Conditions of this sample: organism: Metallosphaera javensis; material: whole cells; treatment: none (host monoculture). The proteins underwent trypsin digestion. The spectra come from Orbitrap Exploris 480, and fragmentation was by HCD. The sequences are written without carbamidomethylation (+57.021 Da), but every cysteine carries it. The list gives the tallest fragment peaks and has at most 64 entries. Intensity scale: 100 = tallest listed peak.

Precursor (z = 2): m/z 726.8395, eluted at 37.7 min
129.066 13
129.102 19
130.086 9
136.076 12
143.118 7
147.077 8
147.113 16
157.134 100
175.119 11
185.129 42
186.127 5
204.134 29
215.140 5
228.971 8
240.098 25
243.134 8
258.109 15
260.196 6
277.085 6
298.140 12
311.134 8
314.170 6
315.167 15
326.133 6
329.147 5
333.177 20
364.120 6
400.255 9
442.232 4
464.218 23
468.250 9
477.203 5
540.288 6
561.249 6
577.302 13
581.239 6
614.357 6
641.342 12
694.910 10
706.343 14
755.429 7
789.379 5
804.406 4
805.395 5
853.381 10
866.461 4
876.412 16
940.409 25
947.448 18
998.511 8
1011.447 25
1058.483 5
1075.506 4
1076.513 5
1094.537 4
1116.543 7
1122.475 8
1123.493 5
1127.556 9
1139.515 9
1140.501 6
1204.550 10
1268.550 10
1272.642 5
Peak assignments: 147.113 -> y1; 204.134 -> y2; 333.177 -> y3; 464.218 -> y4; 577.302 -> y5; 706.343 -> y6; 853.381 -> y7; 940.409 -> y8; 1011.447 -> y9; 1139.515 -> y10; 1268.550 -> y11; 185.129 -> b2; 314.170 -> b3; 442.232 -> b4; 129.102 -> y1-H2O; 130.086 -> y1-NH3; 315.167 -> y3-H2O; 789.379 -> y7-CH4SO; 876.412 -> y8-CH4SO; 947.448 -> y9-CH4SO; 1075.506 -> y10-CH4SO; 1122.475 -> y10-NH3; 561.249 -> y10-H2O^2; 1204.550 -> y11-CH4SO; 157.134 -> a2; 215.140 -> internal IE-CO; 240.098 -> internal EQ-H2O; 243.134 -> internal IE; 258.109 -> internal EQ; 277.085 -> internal M[+15.9949]E; 311.134 -> internal EQA-H2O; 329.147 -> internal EQA; 364.120 -> internal SM[+15.9949]E; 477.203 -> internal SM[+15.9949]EL; 1076.513 -> y10-CH4SO+i
Matches:
- AIEQASM[+15.9949]ELMEGK (prob. 0.99)
Modified residues: oxidation on M7
Formula: C59H101N15O23S2
Monoisotopic mass: 1451.6636 Da
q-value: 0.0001
Residues the ladder does not order: A1-I2